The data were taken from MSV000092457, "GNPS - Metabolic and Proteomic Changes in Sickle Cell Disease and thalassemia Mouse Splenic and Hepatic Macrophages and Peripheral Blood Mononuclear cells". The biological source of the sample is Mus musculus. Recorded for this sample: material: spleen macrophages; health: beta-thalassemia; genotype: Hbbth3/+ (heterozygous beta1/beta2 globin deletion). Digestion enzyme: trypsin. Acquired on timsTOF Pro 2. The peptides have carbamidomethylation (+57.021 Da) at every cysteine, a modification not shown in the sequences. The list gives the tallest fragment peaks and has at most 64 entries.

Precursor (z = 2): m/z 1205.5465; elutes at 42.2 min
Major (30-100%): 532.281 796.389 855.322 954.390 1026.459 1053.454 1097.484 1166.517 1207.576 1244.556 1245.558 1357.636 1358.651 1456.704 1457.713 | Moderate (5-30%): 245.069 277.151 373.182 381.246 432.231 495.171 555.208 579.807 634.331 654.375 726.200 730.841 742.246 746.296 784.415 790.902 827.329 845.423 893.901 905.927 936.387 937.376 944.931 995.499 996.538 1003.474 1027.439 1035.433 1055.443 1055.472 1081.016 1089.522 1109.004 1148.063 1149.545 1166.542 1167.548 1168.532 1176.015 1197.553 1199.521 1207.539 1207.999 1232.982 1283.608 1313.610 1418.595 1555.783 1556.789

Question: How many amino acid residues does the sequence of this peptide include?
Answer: Residue count: 21.

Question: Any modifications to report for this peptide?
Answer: No, nothing to report.

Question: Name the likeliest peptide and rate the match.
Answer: YSDESCLVVLFADDYTTANAR 99%

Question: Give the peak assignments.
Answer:
m/z 495.171: b4
m/z 532.281: y5
m/z 742.246: b6
m/z 796.389: y7
m/z 827.329: a7
m/z 855.322: b7
m/z 936.387: b8-H2O
m/z 954.390: b8
m/z 1026.459: y9
m/z 1035.433: b9-H2O
m/z 1053.454: b9
m/z 1097.484: y10
m/z 1166.542: b10
m/z 1167.548: b10 M+1
m/z 1244.556: y11
m/z 1245.558: y11 M+1
m/z 1313.610: b11
m/z 1357.636: y12
m/z 1456.704: y13
m/z 1457.713: y13 M+1
m/z 1555.783: y14
m/z 1556.789: y14 M+1

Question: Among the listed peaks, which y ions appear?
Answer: y5, y7, y9, y10, y11, y12, y13 and y14.